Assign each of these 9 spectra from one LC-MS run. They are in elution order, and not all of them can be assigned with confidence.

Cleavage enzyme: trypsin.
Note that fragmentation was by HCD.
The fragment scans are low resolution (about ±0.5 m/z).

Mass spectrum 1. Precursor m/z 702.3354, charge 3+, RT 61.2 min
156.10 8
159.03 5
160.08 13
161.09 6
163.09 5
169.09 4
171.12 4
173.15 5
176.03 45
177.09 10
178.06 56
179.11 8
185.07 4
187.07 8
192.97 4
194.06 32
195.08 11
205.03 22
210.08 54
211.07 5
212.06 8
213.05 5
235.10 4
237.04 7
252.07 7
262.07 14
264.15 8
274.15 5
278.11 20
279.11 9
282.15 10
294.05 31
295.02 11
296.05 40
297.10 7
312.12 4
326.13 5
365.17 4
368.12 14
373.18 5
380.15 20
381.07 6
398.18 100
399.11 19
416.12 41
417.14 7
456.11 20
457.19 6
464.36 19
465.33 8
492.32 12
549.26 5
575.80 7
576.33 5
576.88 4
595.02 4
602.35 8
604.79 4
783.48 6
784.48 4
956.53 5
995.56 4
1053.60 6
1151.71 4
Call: [Carbamidomethyl]-FC[Carbamidomethyl]VPPSPIPPAGPEPHPDH (prob. 0.40)
Assigned peaks: 156.10 y1 | 368.12 y3 | 602.35 y5 | 956.53 y9 | 1053.60 y10 | 205.03 b1 | 365.17 b2 | 464.36 b3 | 416.12 y12-H2O+++ | 465.33 b3 iso1

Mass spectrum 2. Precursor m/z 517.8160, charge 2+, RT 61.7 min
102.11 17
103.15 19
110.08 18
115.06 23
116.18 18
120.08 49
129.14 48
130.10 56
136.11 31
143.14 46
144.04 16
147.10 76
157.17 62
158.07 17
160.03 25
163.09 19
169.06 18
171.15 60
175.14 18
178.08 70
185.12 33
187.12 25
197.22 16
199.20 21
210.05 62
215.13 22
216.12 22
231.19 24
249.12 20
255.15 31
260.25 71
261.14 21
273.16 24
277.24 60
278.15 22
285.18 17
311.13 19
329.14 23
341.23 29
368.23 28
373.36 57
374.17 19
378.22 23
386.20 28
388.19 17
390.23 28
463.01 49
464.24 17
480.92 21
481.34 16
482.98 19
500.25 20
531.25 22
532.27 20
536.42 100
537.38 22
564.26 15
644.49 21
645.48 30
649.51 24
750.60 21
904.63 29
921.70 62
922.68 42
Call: LGNTIYLLK (prob. 0.99)
Modified residues: none
Precursor error: +0.3 ppm
Cleavage: one end was not made by the enzyme
Stretches of unproven order: none
Assigned peaks: 147.10 y1 | 260.25 y2 | 373.36 y3 | 536.42 y4 | 649.51 y5 | 750.60 y6 | 921.70 y8 | 171.15 b2 | 285.18 b3 | 386.20 b4 | 129.14 y1-H2O | 368.23 b4-H2O | 481.34 b5-H2O | 644.49 b6-H2O | 143.14 a2 | 136.11 imm Y | 374.17 y3 iso1 | 537.38 y4 iso1 | 922.68 y8 iso1

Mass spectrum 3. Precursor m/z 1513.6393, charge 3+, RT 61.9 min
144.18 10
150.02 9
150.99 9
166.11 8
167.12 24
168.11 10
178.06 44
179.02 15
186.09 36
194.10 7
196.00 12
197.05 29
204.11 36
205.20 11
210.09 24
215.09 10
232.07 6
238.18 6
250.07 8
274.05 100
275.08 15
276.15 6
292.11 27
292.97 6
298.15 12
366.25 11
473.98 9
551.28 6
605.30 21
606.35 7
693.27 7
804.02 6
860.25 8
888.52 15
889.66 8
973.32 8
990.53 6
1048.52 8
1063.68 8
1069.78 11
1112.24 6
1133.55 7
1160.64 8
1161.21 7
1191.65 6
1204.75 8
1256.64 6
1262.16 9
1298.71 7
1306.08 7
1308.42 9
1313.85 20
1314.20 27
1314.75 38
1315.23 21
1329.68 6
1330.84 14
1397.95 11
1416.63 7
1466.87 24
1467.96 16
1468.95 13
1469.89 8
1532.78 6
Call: no confident match

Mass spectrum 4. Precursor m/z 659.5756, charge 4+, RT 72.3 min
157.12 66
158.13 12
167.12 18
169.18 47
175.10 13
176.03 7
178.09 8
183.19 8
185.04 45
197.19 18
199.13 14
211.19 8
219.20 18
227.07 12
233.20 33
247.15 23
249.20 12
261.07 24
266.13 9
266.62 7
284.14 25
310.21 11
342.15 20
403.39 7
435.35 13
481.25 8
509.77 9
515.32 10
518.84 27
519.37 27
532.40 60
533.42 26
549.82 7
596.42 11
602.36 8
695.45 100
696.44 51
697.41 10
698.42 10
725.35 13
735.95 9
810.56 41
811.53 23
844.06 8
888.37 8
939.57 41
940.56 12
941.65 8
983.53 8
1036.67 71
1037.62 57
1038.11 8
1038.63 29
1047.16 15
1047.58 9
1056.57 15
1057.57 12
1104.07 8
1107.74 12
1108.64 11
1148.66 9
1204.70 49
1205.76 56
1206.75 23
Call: SPVFLYEDH[Carbamidomethyl]TGKPAPEDYPLFR (prob. 0.45); alternatively SPVFLYE[Carbamidomethyl]DHTGKPAPEDYPLFR (prob. 0.15); alternatively SPVFLYED[Carbamidomethyl]HTGKPAPEDYPLFR (prob. 0.10); alternatively SPVFLYEDHTGK[Carbamidomethyl]PAPEDYPLFR (prob. 0.05)
Positional isomers that this scan does not fully resolve.
Assigned peaks for the first candidate: 175.10 y1 | 435.35 y3 | 532.40 y4 | 266.62 y4++ | 695.45 y5 | 810.56 y6 | 939.57 y7 | 1036.67 y8 | 518.84 y8++ | 1107.74 y9 | 1204.70 y10 | 698.42 y17+++ | 735.95 y18+++ | 185.04 b2 | 284.14 b3 | 167.12 b2-H2O | 1148.66 b20-H2O++ | 403.39 a4 | 157.12 a2 or y1-H2O | 533.42 y4 iso1 | 696.44 y5 iso1 | 811.53 y6 iso1 | 940.56 y7 iso1 | 1037.62 y8 iso1

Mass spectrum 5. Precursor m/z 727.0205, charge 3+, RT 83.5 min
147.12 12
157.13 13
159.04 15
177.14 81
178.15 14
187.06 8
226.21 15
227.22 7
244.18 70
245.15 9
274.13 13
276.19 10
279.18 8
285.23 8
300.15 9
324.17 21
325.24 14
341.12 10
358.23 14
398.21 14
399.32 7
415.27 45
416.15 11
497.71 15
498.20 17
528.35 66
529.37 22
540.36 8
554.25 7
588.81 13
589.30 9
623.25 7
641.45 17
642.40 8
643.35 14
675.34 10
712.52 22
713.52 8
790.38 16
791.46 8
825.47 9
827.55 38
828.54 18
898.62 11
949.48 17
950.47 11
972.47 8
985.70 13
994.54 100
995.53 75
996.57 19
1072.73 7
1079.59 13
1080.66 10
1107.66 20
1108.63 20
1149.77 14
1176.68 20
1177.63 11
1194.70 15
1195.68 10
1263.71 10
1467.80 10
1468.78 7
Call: not identified

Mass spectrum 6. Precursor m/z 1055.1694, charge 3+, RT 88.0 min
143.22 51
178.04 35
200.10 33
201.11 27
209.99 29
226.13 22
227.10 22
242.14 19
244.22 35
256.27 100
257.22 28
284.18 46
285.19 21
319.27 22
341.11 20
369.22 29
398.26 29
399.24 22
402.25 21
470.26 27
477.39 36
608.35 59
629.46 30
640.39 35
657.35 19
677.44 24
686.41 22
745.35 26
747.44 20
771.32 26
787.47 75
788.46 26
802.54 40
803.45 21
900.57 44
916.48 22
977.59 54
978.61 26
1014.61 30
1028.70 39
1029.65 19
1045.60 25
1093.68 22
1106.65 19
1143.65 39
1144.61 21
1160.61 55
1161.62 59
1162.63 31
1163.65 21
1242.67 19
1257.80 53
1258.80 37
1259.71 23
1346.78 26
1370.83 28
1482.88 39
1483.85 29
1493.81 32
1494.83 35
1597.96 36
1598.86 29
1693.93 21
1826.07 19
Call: KDPEGLFLQDN[Deamidated]IVAEFSVDENGHMSATAK (prob. 0.55); alternatively KDPEGLFLQ[Deamidated]DNIVAEFSVDENGHMSATAK (prob. 0.30)
Positional isomers that this scan does not fully resolve.
Assigned peaks for the first candidate: 319.27 y3 | 477.39 y5 | 608.35 y6 | 745.35 y7 | 802.54 y8 | 916.48 y9 | 1045.60 y10 | 1160.61 y11 | 1346.78 y13 | 1493.81 y14 | 747.44 y14++ | 1693.93 y16 | 244.22 b2 | 470.26 b4 | 640.39 b6 | 787.47 b7 | 900.57 b8 | 1028.70 b9 | 1143.65 b10 | 686.41 b12++ | 771.32 b14++ | 1242.67 y12-NH3 | 226.13 b2-H2O | 788.46 b7 iso1 | 803.45 y8 iso1 | 1029.65 b9 iso1 | 1144.61 b10 iso1 | 1494.83 y14 iso1

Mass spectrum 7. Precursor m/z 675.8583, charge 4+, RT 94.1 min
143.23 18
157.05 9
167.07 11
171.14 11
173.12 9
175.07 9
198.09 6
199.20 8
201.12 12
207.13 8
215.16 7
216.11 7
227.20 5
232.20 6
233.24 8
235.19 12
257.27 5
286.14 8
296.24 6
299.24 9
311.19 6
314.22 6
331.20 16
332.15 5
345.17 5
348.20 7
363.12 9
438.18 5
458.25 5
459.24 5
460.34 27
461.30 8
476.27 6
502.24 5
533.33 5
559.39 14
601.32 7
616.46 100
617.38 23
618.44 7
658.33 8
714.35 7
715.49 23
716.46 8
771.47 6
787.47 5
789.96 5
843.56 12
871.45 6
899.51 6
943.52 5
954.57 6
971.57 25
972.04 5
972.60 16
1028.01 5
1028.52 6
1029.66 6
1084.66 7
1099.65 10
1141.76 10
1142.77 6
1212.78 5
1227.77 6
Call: GIQSFLLSIYNEH[Carbamidomethyl]GIQQVGVEVGR (prob. 0.55); alternatively GIQSFLLSIYNE[Carbamidomethyl]HGIQQVGVEVGR (prob. 0.15)
Positional isomers that this scan does not fully resolve.
Assigned peaks for the first candidate: 175.07 y1 | 232.20 y2 | 331.20 y3 | 460.34 y4 | 559.39 y5 | 616.46 y6 | 715.49 y7 | 843.56 y8 | 971.57 y9 | 1141.76 y11 | 789.96 y14++ | 871.45 y15++ | 1028.01 y18++ | 171.14 b2 | 299.24 b3 | 533.33 b5 | 215.16 y2-NH3 | 314.22 y3-NH3 | 954.57 y9-NH3 | 771.47 b13-H2O++ | 143.23 a2 | 461.30 y4 iso1 | 617.38 y6 iso1 | 716.46 y7 iso1 | 1142.77 y11 iso1

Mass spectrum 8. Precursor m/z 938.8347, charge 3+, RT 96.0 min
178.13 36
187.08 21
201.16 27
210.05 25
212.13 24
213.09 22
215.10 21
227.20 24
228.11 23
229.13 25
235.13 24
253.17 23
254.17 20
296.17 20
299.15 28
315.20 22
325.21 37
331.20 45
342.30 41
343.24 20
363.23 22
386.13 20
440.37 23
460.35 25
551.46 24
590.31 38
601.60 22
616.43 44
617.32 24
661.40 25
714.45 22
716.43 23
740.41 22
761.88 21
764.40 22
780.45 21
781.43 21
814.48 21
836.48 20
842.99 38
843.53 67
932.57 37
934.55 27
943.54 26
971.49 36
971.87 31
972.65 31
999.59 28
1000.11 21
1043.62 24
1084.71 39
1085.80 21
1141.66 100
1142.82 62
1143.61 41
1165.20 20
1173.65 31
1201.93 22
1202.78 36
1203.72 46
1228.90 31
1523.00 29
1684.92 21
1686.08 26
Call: [Carbamyl]-KGIQSFLLSIYNEHGIQQVGVEVGR (prob. 0.85)
Modified residues: carbamylation on the N-terminus
Precursor error: -0.1 ppm
Stretches of unproven order: K1-G2, Q4-I10, N12-H14, Q18-V19, G20-V21, V23-R25
Assigned peaks: 331.20 y3 | 460.35 y4 | 616.43 y6 | 843.53 y8 | 971.49 y9 | 1084.71 y10 | 1141.66 y11 | 761.88 y14++ | 1684.92 y15 | 842.99 y15++ | 229.13 b2 | 342.30 b3 | 215.10 y2-NH3 | 212.13 b2-NH3 | 325.21 b3-NH3 | 201.16 a2 | 999.59 y18++ or b9-H2O | 1085.80 y10 iso1 | 1142.82 y11 iso1 | 1686.08 y15 iso1

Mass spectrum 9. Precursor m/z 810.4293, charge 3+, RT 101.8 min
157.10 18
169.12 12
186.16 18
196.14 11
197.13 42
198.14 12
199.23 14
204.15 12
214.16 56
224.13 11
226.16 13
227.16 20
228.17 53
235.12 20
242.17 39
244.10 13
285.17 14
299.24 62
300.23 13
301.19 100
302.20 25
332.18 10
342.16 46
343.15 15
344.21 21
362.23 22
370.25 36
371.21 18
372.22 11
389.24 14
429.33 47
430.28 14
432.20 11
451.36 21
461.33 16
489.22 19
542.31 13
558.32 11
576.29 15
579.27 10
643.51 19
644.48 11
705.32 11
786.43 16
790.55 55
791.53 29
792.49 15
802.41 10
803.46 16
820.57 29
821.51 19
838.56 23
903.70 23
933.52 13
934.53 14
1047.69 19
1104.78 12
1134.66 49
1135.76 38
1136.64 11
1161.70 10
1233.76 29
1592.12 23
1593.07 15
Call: QLFSGGTFPEDFSILFTIK[Carbamidomethyl]PK (prob. 0.30); alternatively QLFSGGTFPEDFSILFTIKPK[Carbamidomethyl] (prob. 0.05)
Positional isomers that this scan does not fully resolve.
Assigned peaks for the first candidate: 244.10 y2 | 429.33 y3 | 542.31 y4 | 643.51 y5 | 790.55 y6 | 903.70 y7 | 1592.12 y13 | 242.17 b2 | 389.24 b3 | 838.56 b8 | 226.16 y2-H2O | 227.16 y2-NH3 | 1233.76 y10-NH3 | 224.13 b2-H2O | 1161.70 b11-H2O | 214.16 a2 | 820.57 b15++ or b8-H2O | 430.28 y3 iso1 | 791.53 y6 iso1 | 1593.07 y13 iso1